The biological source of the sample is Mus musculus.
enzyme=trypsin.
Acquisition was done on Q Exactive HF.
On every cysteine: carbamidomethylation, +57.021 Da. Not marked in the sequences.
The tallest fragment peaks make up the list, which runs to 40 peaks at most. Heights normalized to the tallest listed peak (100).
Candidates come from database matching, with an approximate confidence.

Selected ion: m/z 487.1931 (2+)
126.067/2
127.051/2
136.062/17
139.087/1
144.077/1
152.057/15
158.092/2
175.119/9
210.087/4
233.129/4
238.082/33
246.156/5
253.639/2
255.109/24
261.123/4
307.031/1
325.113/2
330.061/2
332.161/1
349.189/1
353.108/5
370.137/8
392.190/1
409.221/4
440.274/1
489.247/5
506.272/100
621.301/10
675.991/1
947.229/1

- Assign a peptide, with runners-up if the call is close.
    S(+79.97)GQDPYAR (99%)

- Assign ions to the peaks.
  127.05 = b2-H3PO4, 158.09 = y1-NH3, 175.12 = y1, 233.13 = internal PY-CO, 246.16 = y2, 253.64 = y4²⁺, 255.11 = b3-H3PO4, 261.12 = internal PY, 332.16 = internal PYA, 370.14 = b4-H3PO4, 392.19 = y3-NH3, 409.22 = y3, 489.25 = y4-NH3, 506.27 = y4, 621.30 = y5